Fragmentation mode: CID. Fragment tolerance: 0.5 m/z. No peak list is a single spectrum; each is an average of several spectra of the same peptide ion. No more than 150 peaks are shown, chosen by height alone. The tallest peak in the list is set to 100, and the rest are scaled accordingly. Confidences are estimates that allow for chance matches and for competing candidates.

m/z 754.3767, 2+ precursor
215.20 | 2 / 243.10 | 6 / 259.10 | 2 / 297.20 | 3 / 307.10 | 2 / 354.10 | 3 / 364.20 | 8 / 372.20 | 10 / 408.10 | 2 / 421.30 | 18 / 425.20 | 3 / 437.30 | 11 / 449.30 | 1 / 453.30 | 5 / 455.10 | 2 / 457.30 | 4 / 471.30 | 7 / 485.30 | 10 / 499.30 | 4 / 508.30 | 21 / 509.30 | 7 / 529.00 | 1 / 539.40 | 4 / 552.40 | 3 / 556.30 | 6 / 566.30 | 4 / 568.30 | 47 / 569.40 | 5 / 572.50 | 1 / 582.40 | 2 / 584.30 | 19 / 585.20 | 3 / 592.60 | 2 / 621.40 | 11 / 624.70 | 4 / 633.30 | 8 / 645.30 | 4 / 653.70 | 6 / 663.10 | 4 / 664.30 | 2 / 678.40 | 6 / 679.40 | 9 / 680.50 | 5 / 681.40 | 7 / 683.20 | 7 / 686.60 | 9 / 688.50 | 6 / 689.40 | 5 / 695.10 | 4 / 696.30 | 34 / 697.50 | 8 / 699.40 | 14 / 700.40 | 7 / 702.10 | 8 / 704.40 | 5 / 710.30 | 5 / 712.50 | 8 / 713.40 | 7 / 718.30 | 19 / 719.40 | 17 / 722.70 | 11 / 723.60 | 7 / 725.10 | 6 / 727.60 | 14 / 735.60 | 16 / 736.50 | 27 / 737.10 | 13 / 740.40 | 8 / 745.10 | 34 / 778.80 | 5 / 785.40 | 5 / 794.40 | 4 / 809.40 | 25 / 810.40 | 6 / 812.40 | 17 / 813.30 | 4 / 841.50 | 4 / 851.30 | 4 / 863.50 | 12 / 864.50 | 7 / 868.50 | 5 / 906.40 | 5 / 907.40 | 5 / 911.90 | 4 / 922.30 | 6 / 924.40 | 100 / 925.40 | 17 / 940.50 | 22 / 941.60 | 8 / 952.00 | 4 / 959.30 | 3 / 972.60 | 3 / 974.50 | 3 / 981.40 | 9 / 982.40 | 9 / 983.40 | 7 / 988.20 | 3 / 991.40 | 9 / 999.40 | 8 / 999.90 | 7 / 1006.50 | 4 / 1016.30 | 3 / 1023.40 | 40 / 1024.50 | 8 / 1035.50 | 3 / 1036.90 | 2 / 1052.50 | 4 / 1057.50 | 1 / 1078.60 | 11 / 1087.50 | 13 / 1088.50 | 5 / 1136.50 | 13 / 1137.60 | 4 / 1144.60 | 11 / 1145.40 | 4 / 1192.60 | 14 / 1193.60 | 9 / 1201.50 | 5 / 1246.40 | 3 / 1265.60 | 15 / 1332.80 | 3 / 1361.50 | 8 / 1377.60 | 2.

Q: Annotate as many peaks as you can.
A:
mz,ion
307.10,y2
364.20,y3
421.30,y4
568.30,y5
696.30,y6
809.40,y7
924.40,y8
1023.40,y9
1136.50,y10
1265.60,y11
633.30,y11++
243.10,b2
372.20,b3
485.30,b4
584.30,b5
699.40,b6
812.40,b7
940.50,b8
1087.50,b9
1144.60,b10
1201.50,b11
906.40,y8-H2O
907.40,y8-NH3
1006.50,y9-NH3
1377.60,y12-NH3
354.10,b3-H2O
566.30,b5-H2O
681.40,b6-H2O
794.40,b7-H2O
215.20,a2
457.30,a4
556.30,a5
745.10,parent-H2O++
569.40,y5 13C
585.20,b5 13C
700.40,b6 13C
810.40,y7 13C
813.30,b7 13C
925.40,y8 13C
941.60,b8 13C
1024.50,y9 13C
1088.50,b9 13C
1137.60,y10 13C
1145.40,b10 13C

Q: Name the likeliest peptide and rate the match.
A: IEELVDLQFGGC(cam)K, probability 0.99

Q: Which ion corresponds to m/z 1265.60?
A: m/z: 1265.60 | Ion: y11 | Description: the last 11 residues (ELVDLQFGGCK), charge 1+

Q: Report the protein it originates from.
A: ATP phosphoribosyltransferase (his1, P40373), residues 94 to 106.

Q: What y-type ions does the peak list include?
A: y2, y3, y4, y5, y6, y7, y8, y9, y10 and y11.

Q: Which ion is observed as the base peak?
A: That peak, m/z 924.40, is y8: the last 8 residues (DLQFGGCK), charge 1+.